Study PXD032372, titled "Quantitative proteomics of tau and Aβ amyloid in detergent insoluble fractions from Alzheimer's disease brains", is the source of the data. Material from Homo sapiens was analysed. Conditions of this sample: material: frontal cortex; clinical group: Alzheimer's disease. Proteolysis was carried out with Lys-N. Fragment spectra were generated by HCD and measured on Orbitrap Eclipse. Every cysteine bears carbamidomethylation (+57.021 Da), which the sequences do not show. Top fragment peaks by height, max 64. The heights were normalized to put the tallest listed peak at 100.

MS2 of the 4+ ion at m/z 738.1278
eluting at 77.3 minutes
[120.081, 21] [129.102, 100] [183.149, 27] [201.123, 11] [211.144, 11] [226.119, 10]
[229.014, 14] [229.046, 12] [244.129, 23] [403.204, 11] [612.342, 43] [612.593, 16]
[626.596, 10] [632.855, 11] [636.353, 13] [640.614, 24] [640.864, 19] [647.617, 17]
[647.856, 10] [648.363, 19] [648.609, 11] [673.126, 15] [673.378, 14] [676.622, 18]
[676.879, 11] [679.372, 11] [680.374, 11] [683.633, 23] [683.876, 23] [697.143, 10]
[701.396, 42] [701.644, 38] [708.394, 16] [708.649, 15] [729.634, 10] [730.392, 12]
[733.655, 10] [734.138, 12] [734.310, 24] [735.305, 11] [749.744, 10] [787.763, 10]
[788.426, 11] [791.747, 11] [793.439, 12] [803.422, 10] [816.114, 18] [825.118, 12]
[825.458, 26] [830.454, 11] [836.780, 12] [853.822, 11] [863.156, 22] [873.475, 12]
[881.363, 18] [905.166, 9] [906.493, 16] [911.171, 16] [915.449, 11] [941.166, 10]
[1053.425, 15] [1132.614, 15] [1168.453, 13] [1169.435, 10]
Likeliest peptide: KEVANSTANLVKTIKALDGDFSEDNRN
Confidence: very likely
Mods: none | Formula: C124H205N37O46 | Theoretical neutral mass: 2948.4839 Da | Intensity explained: 11% | Backbone bonds with an ion: 7 of 26 | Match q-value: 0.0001 | From protein: Talin-2 (TLN2, Q9Y4G6) | Residues whose order the peaks leave open: K1-N5, S6-N9, L10-L17, G19-D20, S22-D24, N25-N27
Ion assignments: y6+ at 734.310, F immonium at 120.081, y7+ at 881.363, y9+ at 1053.425, y10+ at 1168.453, b9+ at 915.449, y3+ at 403.204, y22+++ at 803.422